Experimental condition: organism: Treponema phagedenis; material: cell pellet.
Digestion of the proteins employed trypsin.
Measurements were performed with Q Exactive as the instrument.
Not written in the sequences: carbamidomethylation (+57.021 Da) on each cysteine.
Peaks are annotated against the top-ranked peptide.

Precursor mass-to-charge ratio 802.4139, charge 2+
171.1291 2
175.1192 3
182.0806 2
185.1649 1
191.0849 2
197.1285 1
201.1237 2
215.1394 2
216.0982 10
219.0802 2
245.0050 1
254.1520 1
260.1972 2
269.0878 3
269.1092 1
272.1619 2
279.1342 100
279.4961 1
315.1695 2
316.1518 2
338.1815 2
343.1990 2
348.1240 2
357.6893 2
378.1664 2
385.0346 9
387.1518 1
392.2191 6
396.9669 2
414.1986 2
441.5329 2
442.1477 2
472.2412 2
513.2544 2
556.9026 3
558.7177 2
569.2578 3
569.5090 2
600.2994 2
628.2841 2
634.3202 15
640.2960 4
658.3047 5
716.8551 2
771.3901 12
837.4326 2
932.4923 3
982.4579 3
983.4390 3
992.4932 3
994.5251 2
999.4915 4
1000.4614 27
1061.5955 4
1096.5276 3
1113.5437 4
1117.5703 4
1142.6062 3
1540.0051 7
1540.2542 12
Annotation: y1 at 182.0806, y2 at 279.1342, y3 at 392.2191, b3 at 272.1619, b4 at 343.1990, b5 at 472.2412, b7 at 658.3047, b8 at 771.3901, b10 at 1000.4614, b11 at 1113.5437, b3-H2O at 254.1520, b6-H2O at 569.2578, b7-H2O at 640.2960, b10-H2O at 982.4579, b10-NH3 at 983.4390, b11-NH3 at 1096.5276, internal AEDA at 387.1518, internal DAIN at 414.1986
Proposed sequence: TGIAEDAINDIVLPY
ID confidence: 98%
Competing matches: none in contention
Mods: none
Chemical formula: C72H114N16O25
Precursor error: -0.5 ppm
Explained intensity: 58%
Bond coverage: 10 of 14
Cleavage: one end was not made by the enzyme
Order not fixed by the main ion series: T1-I3, D6-A7, N9-D10